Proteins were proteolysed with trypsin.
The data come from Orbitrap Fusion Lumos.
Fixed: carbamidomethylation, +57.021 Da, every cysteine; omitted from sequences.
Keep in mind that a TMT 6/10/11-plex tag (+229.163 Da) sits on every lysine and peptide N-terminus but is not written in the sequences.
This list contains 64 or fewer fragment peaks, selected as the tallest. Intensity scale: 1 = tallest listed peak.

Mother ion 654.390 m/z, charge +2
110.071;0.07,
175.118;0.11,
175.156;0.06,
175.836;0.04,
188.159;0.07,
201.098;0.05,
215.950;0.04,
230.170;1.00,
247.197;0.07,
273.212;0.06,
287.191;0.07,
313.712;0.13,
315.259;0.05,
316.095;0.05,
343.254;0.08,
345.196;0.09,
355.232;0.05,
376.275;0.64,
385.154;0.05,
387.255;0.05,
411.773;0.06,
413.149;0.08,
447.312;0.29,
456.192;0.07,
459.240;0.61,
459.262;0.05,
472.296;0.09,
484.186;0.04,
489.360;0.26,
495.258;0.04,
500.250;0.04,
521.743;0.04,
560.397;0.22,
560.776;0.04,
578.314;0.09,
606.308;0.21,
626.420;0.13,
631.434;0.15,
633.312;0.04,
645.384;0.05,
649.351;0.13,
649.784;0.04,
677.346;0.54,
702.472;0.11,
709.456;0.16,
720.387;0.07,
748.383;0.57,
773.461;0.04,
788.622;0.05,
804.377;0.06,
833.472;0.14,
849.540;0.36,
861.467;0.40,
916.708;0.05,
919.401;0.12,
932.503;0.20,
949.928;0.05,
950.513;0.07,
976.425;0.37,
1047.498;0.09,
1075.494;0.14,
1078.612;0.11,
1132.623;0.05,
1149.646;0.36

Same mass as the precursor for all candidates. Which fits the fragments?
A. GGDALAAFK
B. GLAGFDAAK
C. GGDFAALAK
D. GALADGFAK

C (GGDFAALAK). Totals of matched b and y ions: 5 for A, 5 for B, 13 for C and 5 for D.

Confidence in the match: 99%
Annotation:
376.275,y1
447.312,y2
560.397,y3
631.434,y4
702.472,y5
849.540,y6
287.191,b1
459.240,b3
606.308,b4
677.346,b5
748.383,b6
861.467,b7
932.503,b8
578.314,a4
649.351,a5
720.387,a6
833.472,a7
645.384,precursor-H2O++
230.170,cleaved tag